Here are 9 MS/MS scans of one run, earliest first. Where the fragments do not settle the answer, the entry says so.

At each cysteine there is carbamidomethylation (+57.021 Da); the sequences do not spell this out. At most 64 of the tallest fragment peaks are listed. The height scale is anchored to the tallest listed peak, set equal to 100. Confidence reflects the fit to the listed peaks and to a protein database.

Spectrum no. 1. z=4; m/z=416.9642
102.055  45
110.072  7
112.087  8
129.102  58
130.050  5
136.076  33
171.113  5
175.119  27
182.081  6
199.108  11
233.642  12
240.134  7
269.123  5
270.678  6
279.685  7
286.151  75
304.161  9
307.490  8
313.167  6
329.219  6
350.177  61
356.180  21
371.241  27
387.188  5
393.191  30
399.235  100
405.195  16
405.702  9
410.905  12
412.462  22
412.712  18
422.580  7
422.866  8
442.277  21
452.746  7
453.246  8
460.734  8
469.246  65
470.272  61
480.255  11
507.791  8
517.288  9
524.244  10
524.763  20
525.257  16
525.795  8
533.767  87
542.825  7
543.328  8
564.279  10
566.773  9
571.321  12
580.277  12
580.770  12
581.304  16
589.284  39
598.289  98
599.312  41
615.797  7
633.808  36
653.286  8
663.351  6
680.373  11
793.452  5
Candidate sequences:
1. RELAEEKREGYER (confidence 0.99)
Molecular formula: C69H113N23O25 | Error: -0.1 ppm | Specificity: one end was not made by the enzyme
Ions assigned: {"175.119": "y1 +R", "304.161": "y2 +E", "524.244": "y4 +GY", "653.286": "y5 +E", "405.195": "y6^2 +R", "469.246": "y7^2 +K", "313.167": "y7^3", "533.767": "y8^2 +E", "356.180": "y8^3", "598.289": "y9^2 +E", "633.808": "y10^2 +A", "286.151": "b2 +RE", "399.235": "b3 +L", "470.272": "b4 +A", "599.312": "b5 +E", "460.734": "y7-NH3^2", "524.763": "y8-H2O^2", "525.257": "y8-NH3^2", "589.284": "y9-H2O^2", "269.123": "b2-NH3", "453.246": "b4-NH3", "581.304": "b5-H2O", "371.241": "a3", "442.277": "a4", "571.321": "a5", "412.462": "p-H2O^4", "412.712": "p-NH3^4", "387.188": "internal-EEK", "102.055": "imm(E)", "112.087": "imm(R-NH3)", "136.076": "imm(Y)"}

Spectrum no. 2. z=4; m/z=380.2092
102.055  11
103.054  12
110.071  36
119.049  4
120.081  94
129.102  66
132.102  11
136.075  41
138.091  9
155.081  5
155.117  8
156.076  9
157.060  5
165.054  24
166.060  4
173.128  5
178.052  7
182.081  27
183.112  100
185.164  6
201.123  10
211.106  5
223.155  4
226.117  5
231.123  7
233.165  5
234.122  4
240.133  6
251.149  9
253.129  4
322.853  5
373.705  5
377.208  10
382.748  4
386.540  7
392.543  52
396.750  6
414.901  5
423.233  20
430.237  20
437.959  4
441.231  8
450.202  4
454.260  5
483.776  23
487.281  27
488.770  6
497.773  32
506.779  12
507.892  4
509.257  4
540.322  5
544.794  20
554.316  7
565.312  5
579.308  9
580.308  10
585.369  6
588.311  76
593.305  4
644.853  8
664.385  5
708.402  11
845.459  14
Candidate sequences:
1. EVLSDKHKREIY isolated at M+1 (confidence 0.99)
Molecular formula: C67H109N19O21
Ions assigned: {"182.081": "y1 +Y", "580.308": "y4 +REI", "708.402": "y5 +K", "845.459": "y6 +H", "423.233": "y6^2", "487.281": "y7^2 +K", "544.794": "y8^2 +D", "588.311": "y9^2 +S", "392.543": "y9^3", "644.853": "y10^2 +L", "430.237": "y10^3", "579.308": "y9-H2O^2", "211.106": "b2-H2O", "102.055": "a1", "201.123": "a2", "110.071": "imm(H)", "136.075": "imm(Y)"}

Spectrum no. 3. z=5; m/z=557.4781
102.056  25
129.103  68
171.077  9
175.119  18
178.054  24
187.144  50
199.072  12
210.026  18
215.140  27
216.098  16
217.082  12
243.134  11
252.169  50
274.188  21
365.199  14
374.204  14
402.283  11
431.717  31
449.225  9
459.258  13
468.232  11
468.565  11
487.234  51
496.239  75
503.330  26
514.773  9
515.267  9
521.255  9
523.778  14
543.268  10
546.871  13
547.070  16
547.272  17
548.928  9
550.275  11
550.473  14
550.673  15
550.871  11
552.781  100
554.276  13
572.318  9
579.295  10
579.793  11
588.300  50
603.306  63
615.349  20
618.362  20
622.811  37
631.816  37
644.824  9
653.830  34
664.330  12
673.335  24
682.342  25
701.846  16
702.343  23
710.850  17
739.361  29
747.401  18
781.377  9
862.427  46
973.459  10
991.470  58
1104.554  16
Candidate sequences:
1. KKSDGVKESSESTNTTIEDEDTKVR (confidence 0.90)
Molecular formula: C112H191N33O49 | Error: +2.6 ppm
Ions assigned: {"175.119": "y1 +R", "274.188": "y2 +V", "402.283": "y3 +K", "503.330": "y4 +T", "252.169": "y4^2", "618.362": "y5 +D", "747.401": "y6 +E", "374.204": "y6^2", "862.427": "y7 +D", "431.717": "y7^2", "991.470": "y8 +E", "496.239": "y8^2", "1104.554": "y9 +I", "552.781": "y9^2", "603.306": "y10^2 +T", "653.830": "y11^2 +T", "710.850": "y12^2 +N", "129.103": "b2^2 +KK", "459.258": "b4 +SD", "615.349": "b6 +GV", "523.778": "b10^2", "588.300": "b11^2 +E", "631.816": "b12^2 +S", "682.342": "b13^2 +T", "739.361": "b14^2 +N", "365.199": "y6-H2O^2", "973.459": "y8-H2O", "487.234": "y8-H2O^2", "644.824": "y11-H2O^2", "701.846": "y12-H2O^2", "702.343": "y12-NH3^2", "514.773": "b10-H2O^2", "515.267": "b10-NH3^2", "579.295": "b11-H2O^2", "579.793": "b11-NH3^2", "622.811": "b12-H2O^2", "673.335": "b13-H2O^2", "781.377": "b15-NH3^2", "187.144": "internal-TI-CO", "199.072": "internal-ES-H2O", "215.140": "internal-TI", "216.098": "internal-TN", "217.082": "internal-ES", "243.134": "internal-IE", "102.056": "imm(E)"}

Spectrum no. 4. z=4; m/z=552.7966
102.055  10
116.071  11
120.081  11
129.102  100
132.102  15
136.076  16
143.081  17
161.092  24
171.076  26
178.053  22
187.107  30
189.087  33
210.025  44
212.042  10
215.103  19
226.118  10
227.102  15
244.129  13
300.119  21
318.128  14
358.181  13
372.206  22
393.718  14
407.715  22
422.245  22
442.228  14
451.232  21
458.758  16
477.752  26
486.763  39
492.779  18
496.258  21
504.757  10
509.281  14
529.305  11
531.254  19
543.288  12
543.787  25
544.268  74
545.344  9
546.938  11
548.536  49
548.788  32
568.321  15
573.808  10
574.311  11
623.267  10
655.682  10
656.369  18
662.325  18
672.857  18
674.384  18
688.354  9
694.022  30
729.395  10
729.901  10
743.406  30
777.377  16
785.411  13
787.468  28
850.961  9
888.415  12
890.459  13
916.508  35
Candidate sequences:
1. KDTYN[Deamidated]KLKTKDEPQRETL (confidence 0.65)
2. KDTYNKLKTKDEPQRETL isolated at M+1 (confidence 0.20)
The extra dalton could be deamidation or an isotope peak.
Ions assigned, assuming the first: {"132.102": "y1 +L", "743.406": "y6", "372.206": "y6^2", "672.857": "y11^2", "729.395": "y12^2 +L", "529.305": "y13^3 +K", "850.961": "y14^2 +N[Deamidated]", "655.682": "y16^3 +TY", "694.022": "y17^3 +D", "244.129": "b2 +KD", "623.267": "b5 +TYN[Deamidated]", "226.118": "b2-H2O", "227.102": "b2-NH3", "548.536": "p-NH3^4", "102.055": "imm(E)", "136.076": "imm(Y)", "548.788": "p-NH3^4 isotope", "729.901": "y12^2 isotope"}

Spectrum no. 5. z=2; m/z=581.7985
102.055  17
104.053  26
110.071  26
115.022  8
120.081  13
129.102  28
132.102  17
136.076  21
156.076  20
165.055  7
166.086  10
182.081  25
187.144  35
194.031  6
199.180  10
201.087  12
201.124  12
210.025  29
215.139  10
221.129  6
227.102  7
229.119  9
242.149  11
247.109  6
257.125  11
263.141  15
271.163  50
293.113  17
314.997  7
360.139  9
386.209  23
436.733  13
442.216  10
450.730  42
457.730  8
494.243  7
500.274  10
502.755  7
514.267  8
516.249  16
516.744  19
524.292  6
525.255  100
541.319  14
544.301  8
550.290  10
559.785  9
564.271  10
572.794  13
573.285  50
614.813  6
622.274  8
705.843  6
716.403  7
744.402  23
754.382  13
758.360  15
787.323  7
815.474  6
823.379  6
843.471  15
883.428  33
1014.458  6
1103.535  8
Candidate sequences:
1. RLRDTEEML (confidence 0.99)
Molecular formula: C47H83N15O17S | Error: +1.1 ppm | Specificity: one end was not made by the enzyme
Ions assigned: {"132.102": "y1 +L", "263.141": "y2 +M", "622.274": "y5 +TEE", "541.319": "b4", "271.163": "b4^2", "386.209": "b6^2 +TE", "450.730": "b7^2 +E", "516.249": "b8^2 +M", "524.292": "b4-NH3", "754.382": "b6-NH3", "883.428": "b7-NH3", "442.216": "b7-NH3^2", "1014.458": "b8-NH3", "572.794": "p-H2O^2", "573.285": "p-NH3^2", "360.139": "internal-TEE", "102.055": "imm(E)", "104.053": "imm(M)"}

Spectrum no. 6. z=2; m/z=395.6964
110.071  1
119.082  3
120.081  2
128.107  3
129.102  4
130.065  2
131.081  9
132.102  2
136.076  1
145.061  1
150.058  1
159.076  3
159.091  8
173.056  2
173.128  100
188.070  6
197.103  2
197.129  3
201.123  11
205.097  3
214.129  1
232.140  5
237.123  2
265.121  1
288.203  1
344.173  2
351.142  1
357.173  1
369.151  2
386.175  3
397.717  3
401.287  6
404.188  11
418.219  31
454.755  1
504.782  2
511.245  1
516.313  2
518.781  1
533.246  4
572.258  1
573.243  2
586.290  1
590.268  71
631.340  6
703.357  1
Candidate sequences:
1. SLGN[Deamidated]GRW (confidence 0.90)
Molecular formula: C34H51N11O11 | Error: +1.6 ppm
Ions assigned: {"205.097": "y1 +W", "418.219": "y3 +GR", "533.246": "y4 +N[Deamidated]", "590.268": "y5 +G", "703.357": "y6 +L", "201.123": "b2 +SL", "586.290": "b6", "344.173": "y2-NH3", "573.243": "y5-NH3", "173.128": "a2", "145.061": "internal-GN[Deamidated]-CO", "173.056": "internal-GN[Deamidated]", "214.129": "internal-GR", "159.091": "imm(W)"}

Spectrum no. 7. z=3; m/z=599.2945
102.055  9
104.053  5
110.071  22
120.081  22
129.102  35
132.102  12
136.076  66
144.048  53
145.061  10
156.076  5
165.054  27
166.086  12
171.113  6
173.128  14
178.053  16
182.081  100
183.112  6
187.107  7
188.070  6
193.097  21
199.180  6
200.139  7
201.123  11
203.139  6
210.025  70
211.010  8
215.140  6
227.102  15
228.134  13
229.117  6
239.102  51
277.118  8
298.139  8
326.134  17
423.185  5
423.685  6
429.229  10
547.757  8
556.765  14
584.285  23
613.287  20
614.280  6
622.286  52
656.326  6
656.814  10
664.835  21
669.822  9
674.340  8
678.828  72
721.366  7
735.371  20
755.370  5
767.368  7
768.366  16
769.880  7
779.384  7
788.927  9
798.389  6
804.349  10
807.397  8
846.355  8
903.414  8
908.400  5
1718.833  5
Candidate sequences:
1. KAHGRSQMESMLISGY isolated at M+1 (confidence 0.90)
Molecular formula: C75H123N23O24S2
Ions assigned: {"182.081": "y1 +Y", "239.102": "y2 +G", "326.134": "y3 +S", "200.139": "b2 +KA", "556.765": "b10^2", "622.286": "b11^2 +M", "678.828": "b12^2 +L", "735.371": "b13^2 +I", "807.397": "b15^2 +SG", "183.112": "b2-NH3", "547.757": "b10-H2O^2", "613.287": "b11-H2O^2", "669.822": "b12-H2O^2", "769.880": "b14-H2O^2", "798.389": "b15-H2O^2", "145.061": "internal-SG", "173.128": "internal-IS-CO", "201.123": "internal-IS", "102.055": "imm(E)", "104.053": "imm(M)", "110.071": "imm(H)", "136.076": "imm(Y)"}

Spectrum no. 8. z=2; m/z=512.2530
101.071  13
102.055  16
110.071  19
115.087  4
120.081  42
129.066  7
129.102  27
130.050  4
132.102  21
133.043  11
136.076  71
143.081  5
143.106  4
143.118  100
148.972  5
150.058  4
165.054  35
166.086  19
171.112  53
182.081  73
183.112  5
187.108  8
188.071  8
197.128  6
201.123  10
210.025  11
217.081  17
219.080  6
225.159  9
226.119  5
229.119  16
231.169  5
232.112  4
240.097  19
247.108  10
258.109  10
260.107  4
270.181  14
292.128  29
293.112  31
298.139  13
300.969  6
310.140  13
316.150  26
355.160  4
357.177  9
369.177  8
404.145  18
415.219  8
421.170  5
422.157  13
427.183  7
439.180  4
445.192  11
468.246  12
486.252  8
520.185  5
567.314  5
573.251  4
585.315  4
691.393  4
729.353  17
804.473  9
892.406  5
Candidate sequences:
1. GIVSEVEQY (confidence 0.99)
Molecular formula: C45H70N10O17 | Error: -0.6 ppm | Specificity: one end was not made by the enzyme
Ions assigned: {"182.081": "y1 +Y", "310.140": "y2 +Q", "439.180": "y3 +E", "171.112": "b2 +GI", "270.181": "b3 +V", "486.252": "b5 +SE", "585.315": "b6 +V", "292.128": "y2-H2O", "293.112": "y2-NH3", "421.170": "y3-H2O", "422.157": "y3-NH3", "468.246": "b5-H2O", "567.314": "b6-H2O", "143.118": "a2", "187.108": "internal-VS", "201.123": "internal-EV-CO", "217.081": "internal-SE", "229.119": "internal-EV", "240.097": "internal-EQ-H2O", "258.109": "internal-EQ", "298.139": "internal-VSE-H2O", "316.150": "internal-VSE", "357.177": "internal-VEQ", "415.219": "internal-VSEV", "445.192": "internal-SEVE", "101.071": "imm(Q)", "102.055": "imm(E)", "136.076": "imm(Y)"}

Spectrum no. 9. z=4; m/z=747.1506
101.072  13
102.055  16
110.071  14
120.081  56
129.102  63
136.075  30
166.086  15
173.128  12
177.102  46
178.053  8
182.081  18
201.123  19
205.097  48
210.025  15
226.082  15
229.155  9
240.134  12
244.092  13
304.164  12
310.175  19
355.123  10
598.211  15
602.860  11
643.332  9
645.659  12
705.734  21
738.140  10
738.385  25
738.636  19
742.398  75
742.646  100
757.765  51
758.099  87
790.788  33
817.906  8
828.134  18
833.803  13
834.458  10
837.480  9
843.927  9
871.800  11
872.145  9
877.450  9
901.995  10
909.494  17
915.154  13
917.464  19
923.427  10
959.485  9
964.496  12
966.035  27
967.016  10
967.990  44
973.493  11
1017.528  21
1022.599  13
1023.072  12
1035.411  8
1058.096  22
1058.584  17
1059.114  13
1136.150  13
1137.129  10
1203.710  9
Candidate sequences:
1. QNENEVGVAIQEKLREQVVKREELF isolated at M+1 (confidence 0.85)
Molecular formula: C129H214N38O43
Ions assigned: {"166.086": "y1 +F", "837.480": "y13^2", "901.995": "y14^2 +E", "966.035": "y15^2 +Q", "1022.599": "y16^2 +I", "1058.096": "y17^2 +A", "705.734": "y17^3", "1136.150": "y19^2 +GV", "757.765": "y19^3", "790.788": "y20^3 +V", "833.803": "y21^3 +E", "871.800": "y22^3 +N", "226.082": "b2-NH3", "355.123": "b3-NH3", "598.211": "b5-NH3", "923.427": "b9-H2O", "101.072": "a1", "742.398": "p-H2O^4", "742.646": "p-NH3^4", "102.055": "imm(E)", "120.081": "imm(F)", "758.099": "y19^3 isotope"}

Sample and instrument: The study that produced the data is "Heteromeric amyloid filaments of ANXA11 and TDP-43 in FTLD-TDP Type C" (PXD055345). Organism(s): Homo sapiens. The sample: material: prefrontal cortex, sarkosyl-insoluble filament extract; clinical group: FTLD-TDP type C; extract: sarkosyl-insoluble, chymotrypsin digest; fraction: 1. Digestion protease: chymotrypsin. Note that the data were acquired on Q Exactive Plus with HCD fragmentation.